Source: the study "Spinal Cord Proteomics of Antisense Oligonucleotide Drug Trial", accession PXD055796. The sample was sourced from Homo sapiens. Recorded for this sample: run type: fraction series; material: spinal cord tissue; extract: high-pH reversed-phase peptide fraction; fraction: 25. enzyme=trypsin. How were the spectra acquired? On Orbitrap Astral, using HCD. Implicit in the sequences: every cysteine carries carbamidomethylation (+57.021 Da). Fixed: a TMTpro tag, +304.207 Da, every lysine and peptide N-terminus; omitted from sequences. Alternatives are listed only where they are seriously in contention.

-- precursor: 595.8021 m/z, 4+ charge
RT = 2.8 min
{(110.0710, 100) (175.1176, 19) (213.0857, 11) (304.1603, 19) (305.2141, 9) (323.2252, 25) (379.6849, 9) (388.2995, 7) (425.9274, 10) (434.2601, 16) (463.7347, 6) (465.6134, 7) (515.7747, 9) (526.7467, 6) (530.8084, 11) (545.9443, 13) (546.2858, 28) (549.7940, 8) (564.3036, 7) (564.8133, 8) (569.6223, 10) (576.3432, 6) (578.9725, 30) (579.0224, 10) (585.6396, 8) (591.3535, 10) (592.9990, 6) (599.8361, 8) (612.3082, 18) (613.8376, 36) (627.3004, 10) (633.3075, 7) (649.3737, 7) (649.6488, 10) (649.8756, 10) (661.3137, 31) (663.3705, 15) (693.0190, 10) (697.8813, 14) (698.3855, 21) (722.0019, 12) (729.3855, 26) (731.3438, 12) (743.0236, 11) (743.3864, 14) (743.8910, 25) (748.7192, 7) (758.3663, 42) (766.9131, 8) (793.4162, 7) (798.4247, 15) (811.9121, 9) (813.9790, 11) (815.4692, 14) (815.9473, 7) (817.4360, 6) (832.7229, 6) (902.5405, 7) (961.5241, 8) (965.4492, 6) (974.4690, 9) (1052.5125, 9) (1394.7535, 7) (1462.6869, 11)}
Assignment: EPVDREPVVCHPDLEER
Confidence: 99%
Molecular formula: C95[13C]7H163N27[15N]2O34S
Precursor error: -0.9 ppm
Explained intensity: 52%
Backbone bonds with an ion: 11 of 16
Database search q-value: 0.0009
Source protein: Tether containing UBX domain for GLUT4 (ASPSCR1, Q9BZE9)
Location: 316-332
Protein's organism: Homo sapiens
Neutral mass: 2379.179 Da
Order taken from the database: P2-E6, L14-E15
Explained peaks: 175.1176 = y1+; 304.1603 = y2+; 546.2858 = y4+; 661.3137 = y5+; 758.3663 = y6+; 379.6849 = y6++; 627.3004 = y10++; 649.6488 = y16+++; 434.2601 = b1+; 515.7747 = b6++; 564.3036 = b7++; 613.8376 = b8++; 663.3705 = b9++; 743.3864 = b10++; 811.9121 = b11++; 612.3082 = b13+++; 693.0190 = b15+++; 731.3438 = y12-H2O++; 965.4492 = y16-NH3++; 213.0857 = internal PD; 110.0710 = immonium H; 305.2141 = intact tag; 743.8910 = b10++ isotope